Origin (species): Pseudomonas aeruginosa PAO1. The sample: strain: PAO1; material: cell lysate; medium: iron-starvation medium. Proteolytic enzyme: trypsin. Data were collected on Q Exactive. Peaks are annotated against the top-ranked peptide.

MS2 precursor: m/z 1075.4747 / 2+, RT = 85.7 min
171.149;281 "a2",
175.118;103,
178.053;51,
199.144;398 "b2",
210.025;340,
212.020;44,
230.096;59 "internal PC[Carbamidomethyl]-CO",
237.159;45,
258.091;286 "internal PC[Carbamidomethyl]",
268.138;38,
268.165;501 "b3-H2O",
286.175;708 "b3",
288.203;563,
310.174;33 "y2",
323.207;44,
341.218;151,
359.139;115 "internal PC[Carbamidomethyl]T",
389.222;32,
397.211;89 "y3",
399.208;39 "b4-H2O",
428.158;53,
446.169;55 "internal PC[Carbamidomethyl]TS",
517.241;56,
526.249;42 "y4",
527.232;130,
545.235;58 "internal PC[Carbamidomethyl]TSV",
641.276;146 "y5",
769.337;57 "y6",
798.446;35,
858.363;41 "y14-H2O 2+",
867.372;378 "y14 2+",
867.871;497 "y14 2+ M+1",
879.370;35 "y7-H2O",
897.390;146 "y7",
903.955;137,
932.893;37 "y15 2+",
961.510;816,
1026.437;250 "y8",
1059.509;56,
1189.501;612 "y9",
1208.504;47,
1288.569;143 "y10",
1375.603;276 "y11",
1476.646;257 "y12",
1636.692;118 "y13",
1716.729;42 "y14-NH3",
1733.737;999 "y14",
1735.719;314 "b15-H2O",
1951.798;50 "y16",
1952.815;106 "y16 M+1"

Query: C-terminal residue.
Lysine, written K.

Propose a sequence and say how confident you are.
VVSMPC[Carbamidomethyl]TSVYEQQDESYK
How sure: 99%